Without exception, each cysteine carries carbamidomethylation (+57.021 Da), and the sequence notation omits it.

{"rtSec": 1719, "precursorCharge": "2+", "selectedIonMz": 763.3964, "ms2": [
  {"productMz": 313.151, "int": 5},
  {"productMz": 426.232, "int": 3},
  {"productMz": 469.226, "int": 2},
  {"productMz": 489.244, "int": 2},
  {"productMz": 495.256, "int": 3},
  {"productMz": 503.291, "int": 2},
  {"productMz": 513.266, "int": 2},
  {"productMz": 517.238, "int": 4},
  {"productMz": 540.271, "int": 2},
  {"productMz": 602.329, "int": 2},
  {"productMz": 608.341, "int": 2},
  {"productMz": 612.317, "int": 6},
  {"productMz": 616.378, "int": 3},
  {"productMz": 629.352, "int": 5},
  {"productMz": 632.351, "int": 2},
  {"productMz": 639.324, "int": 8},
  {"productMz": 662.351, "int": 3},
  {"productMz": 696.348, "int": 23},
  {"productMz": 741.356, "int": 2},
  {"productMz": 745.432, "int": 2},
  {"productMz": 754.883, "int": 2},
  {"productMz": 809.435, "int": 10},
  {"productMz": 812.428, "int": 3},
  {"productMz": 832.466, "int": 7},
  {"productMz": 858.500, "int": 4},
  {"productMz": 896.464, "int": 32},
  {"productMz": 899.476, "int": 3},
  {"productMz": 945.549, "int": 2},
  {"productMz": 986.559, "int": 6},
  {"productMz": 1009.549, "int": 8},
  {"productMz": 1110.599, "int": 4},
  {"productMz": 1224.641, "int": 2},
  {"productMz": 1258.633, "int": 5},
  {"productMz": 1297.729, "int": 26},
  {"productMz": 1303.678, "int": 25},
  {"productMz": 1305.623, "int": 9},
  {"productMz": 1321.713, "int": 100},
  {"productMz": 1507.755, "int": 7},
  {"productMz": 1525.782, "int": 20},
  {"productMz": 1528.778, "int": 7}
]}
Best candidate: GFPNTISIGGLFM[Oxidation]R
Estimated confidence: secure
Not ruled out: none close
Monoisotopic mass: 1524.7759 Da
Precursor mass error: +1.5 ppm
Bonds covered: 8 of 13
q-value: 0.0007
Species: Mus musculus
Observed mass: 1524.778 Da
Annotation: PNT internal at 313.151; PNTI internal at 426.232; y3+ at 469.226; a5+ at 489.244; PNTIS internal at 513.266; b5+ at 517.238; b6-H2O+ at 612.317; y6-CH4SO+ at 632.351; y5+ at 639.324; y6+ at 696.348; y7-CH4SO+ at 745.432; p-NH3++ at 754.883; y7+ at 809.435; b8-H2O+ at 812.428; y8-CH4SO+ at 832.466; y8+ at 896.464; y9-CH4SO+ at 945.549; y9+ at 1009.549; y10+ at 1110.599; y11+ at 1224.641; y12-H2O+ at 1303.678; p+ at 1525.782

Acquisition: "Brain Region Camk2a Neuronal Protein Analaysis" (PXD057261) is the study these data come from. This sample is of Mus musculus origin. Camk2a+ excitatory neurons in mice were labelled in vivo with a cell-type-specific BONCAT tool (mutant PheRS expressed under Camk2a-Cre), brain regions were dissected, and labelled nascent proteins were enriched and analysed by LC-MS. These runs compare cortex from a BONCAT transgenic mouse with a wild-type background control to identify labelled neuronal proteins. Digest: trypsin. Measurements were performed with timsTOF Pro as the instrument.